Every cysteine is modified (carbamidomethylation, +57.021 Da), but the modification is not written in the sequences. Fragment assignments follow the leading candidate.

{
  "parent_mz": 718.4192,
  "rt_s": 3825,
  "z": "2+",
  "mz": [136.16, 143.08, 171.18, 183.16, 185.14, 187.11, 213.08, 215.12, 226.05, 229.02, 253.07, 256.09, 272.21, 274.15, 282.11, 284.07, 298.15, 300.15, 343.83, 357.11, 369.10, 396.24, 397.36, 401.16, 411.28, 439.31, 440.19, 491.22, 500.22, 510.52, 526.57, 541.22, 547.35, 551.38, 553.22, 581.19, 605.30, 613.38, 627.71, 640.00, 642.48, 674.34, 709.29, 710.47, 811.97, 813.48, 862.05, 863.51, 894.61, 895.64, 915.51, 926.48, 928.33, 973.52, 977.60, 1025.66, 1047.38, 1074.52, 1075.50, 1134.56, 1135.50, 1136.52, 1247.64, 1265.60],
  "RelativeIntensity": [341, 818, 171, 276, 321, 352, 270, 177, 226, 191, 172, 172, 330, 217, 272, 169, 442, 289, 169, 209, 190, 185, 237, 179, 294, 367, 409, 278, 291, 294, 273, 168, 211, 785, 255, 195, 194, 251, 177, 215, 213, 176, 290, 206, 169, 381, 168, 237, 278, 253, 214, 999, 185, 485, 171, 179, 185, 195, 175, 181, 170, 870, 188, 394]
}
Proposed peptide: unidentified
Precursor neutral mass: 1434.824 Da

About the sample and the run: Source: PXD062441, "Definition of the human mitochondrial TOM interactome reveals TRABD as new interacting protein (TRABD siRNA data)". The specimen is from Homo sapiens. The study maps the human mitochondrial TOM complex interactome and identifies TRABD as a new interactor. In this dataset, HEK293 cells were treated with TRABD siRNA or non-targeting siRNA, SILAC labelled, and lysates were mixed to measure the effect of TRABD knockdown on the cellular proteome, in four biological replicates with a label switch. Sample conditions: strain: HEK293 Flp-In T-REx; material: whole cell lysate; medium: SILAC DMEM high glucose with 10% dialyzed FBS; time: 72 h after siRNA transfection; silac mix: TRABD siRNA versus non-targeting siRNA. Digestion enzyme: trypsin. Peptides were fragmented with HCD and the spectra were recorded on Orbitrap Ascend. The fragment scans are low resolution (about ±0.5 m/z).